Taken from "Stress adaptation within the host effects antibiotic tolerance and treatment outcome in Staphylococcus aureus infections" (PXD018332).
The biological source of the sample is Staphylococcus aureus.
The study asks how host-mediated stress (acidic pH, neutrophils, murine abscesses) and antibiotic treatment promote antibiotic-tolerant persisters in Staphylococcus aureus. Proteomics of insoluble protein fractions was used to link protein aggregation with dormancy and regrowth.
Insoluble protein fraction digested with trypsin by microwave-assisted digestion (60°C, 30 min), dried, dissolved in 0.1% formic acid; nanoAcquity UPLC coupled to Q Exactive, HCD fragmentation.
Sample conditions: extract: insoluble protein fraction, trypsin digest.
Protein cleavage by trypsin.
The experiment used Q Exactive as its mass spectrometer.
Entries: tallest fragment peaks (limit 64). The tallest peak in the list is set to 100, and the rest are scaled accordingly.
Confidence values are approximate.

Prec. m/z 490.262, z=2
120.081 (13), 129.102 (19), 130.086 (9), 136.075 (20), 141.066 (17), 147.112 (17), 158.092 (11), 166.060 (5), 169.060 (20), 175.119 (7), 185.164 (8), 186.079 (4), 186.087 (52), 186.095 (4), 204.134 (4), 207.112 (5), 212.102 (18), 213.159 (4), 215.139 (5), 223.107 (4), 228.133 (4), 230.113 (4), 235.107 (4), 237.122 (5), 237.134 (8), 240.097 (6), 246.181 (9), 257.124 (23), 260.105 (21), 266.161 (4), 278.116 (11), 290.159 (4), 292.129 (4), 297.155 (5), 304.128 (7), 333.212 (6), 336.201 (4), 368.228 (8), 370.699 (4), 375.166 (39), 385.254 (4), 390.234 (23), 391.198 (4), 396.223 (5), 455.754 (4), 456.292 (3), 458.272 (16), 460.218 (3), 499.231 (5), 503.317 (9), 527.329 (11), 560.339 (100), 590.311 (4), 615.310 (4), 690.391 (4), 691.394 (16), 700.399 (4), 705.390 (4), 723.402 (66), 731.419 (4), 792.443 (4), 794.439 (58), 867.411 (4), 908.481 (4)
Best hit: ANAYGLGSVK
How sure: 0.99
Other contenders: n/a
Modified residues: none
Theoretical neutral mass: 978.5134 Da
Bonds covered: 9 of 9
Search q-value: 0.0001
From protein: Alanine racemase 1 (alr1, P63479)
Residues: 40-49
Observed mass: 978.509 Da
Interpreted peaks:
120.081 13 none
129.102 19 y1-H2O
130.086 9 y1-NH3
136.075 20 imm(Y)
141.066 17 none
147.112 17 y1
158.092 11 a2
166.060 5 none
169.060 20 b2-NH3
175.119 7 none
185.164 8 none
186.079 4 none
186.087 52 b2
186.095 4 none
204.134 4 none
207.112 5 internal AY-CO
212.102 18 none
213.159 4 none
215.139 5 none
223.107 4 none
228.133 4 internal GLG
230.113 4 none
235.107 4 internal AY
237.122 5 none
237.134 8 none
240.097 6 b3-NH3
246.181 9 y2
257.124 23 b3
260.105 21 none
266.161 4 none
278.116 11 none
290.159 4 none
292.129 4 internal AYG
297.155 5 none
304.128 7 none
333.212 6 y3
336.201 4 none
368.228 8 none
370.699 4 none
375.166 39 none
385.254 4 none
390.234 23 y4
391.198 4 internal YGLG
396.223 5 none
455.754 4 none
456.292 3 none
458.272 16 none
460.218 3 none
499.231 5 none
503.317 9 y5
527.329 11 none
560.339 100 y6
590.311 4 none
615.310 4 none
690.391 4 none
691.394 16 none
700.399 4 none
705.390 4 y7-H2O
723.402 66 y7
731.419 4 none
792.443 4 none
794.439 58 y8
867.411 4 none
908.481 4 y9
Looks chimeric with: DATYAAPLR [z=2] - y1 at 175.119, y3 at 385.254, y4 at 456.292, y5 at 527.329, y6 at 690.391